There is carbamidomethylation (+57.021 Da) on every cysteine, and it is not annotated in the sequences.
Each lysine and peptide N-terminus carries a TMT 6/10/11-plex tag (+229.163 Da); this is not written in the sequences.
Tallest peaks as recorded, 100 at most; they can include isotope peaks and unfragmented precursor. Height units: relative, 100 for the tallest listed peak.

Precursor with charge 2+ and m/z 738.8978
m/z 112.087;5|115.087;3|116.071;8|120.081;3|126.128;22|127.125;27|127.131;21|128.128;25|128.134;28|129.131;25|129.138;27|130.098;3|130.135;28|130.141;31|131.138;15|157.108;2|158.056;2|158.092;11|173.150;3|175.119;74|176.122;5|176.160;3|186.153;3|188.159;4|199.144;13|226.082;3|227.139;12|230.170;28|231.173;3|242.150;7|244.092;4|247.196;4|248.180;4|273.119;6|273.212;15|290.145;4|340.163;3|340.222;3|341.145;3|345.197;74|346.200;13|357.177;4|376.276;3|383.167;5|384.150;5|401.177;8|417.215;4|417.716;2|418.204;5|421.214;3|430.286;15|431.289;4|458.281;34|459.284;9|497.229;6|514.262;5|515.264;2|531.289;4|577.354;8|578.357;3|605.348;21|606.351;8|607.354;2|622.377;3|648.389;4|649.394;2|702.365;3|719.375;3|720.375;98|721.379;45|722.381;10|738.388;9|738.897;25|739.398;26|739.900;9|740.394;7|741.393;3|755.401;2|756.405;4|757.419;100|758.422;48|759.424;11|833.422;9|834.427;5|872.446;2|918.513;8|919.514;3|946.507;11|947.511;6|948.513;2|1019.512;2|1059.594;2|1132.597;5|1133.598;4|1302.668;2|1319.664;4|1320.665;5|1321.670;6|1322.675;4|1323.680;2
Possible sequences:
- DLFDP[Oxidation]IIQDR (90%)
Modified residues: oxidation on P5 | Theoretical neutral mass: 1475.7823 Da | Neutral mass: 1475.781 Da
Fragment annotation: 175.119 -> y1, 290.145 -> y2, 418.204 -> y3, 531.289 -> y4, 757.419 -> y6, 872.446 -> y7, 1019.512 -> y8, 1132.597 -> y9, 345.197 -> b1, 458.281 -> b2, 605.348 -> b3, 720.375 -> b4, 833.422 -> b5, 946.507 -> b6, 1059.594 -> b7, 1302.668 -> b9, 157.108 -> y1-H2O, 158.092 -> y1-NH3, 273.119 -> y2-NH3, 401.177 -> y3-NH3, 514.262 -> y4-NH3, 702.365 -> b4-H2O, 430.286 -> a2, 577.354 -> a3, 918.513 -> a6, 738.897 -> precursor++, 199.144 -> int(P[Oxidation]I-CO), 227.139 -> int(P[Oxidation]I), 242.150 -> int(IQ), 244.092 -> int(QD), 340.222 -> int(P[Oxidation]II), 357.177 -> int(IQD), 112.087 -> immonium R-NH3, 120.081 -> immonium F, 230.170 -> cleaved tag, 126.128 -> reporter, 127.125 -> reporter, 127.131 -> reporter, 128.128 -> reporter, 128.134 -> reporter, 129.131 -> reporter, 129.138 -> reporter, 130.135 -> reporter, 130.141 -> reporter, 131.138 -> reporter, 176.122 -> y1 M+1, 231.173 -> cleaved tag M+1, 346.200 -> b1 M+1, 431.289 -> a2 M+1, 459.284 -> b2 M+1, 515.264 -> y4-NH3 M+1, 578.357 -> a3 M+1, 606.351 -> b3 M+1, 607.354 -> b3 M+2, 721.379 -> b4 M+1, 722.381 -> b4 M+2, 739.398 -> precursor++ M+1, 739.900 -> precursor++ M+2, 758.422 -> y6 M+1, 759.424 -> y6 M+2, 834.427 -> b5 M+1, 919.514 -> a6 M+1, 947.511 -> b6 M+1, 948.513 -> b6 M+2, 1133.598 -> y9 M+1

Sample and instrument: Species sampled: Mus musculus. Sample conditions: strain: C57BL/6 background; material: tibialis anterior muscle; health: mixed: healthy and Duchenne muscular dystrophy models; time: 16 weeks of age; multiplexed genotypes: wild type, mdx, mdx52 (3 mice each); fraction: IEF fraction 08. The digestion used trypsin. Peptides were fragmented with HCD and the spectra were recorded on Q Exactive.